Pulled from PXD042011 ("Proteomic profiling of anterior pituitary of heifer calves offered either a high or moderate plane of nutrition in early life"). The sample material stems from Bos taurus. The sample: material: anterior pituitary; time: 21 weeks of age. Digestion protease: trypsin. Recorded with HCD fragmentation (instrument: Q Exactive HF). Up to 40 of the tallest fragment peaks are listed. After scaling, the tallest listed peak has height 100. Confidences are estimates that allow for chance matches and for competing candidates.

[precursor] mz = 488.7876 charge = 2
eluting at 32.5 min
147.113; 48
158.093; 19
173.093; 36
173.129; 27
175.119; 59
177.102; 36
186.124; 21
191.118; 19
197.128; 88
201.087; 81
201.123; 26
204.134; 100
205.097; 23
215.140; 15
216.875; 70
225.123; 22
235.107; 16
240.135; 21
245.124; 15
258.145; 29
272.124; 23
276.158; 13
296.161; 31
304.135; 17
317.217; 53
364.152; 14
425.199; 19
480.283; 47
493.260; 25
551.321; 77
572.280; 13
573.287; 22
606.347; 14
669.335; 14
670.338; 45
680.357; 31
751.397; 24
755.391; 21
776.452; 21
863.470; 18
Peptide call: LSGLLTGTSK
Posterior probability: 99%
Modifications: none; Elemental formula: C42H77N11O15; Theoretical neutral mass: 975.5601 Da; Precursor error: +0.6 ppm; Matched intensity: 17%; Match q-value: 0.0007; Protein: La ribonucleoprotein 4B (LARP4B, A0A3Q1LR80); Position in protein: 586-595; Protein's organism: Bos taurus; Observed mass: 975.561 Da; Order not shown by the fragments: T6-S9
Fragment assignments: y1+ (147.113) | a2+ (173.129) | b2+ (201.123) | b3-H2O+ (240.135) | b3+ (258.145) | y5+ (493.260) | y6+ (606.347) | y8+ (776.452) | y9+ (863.470)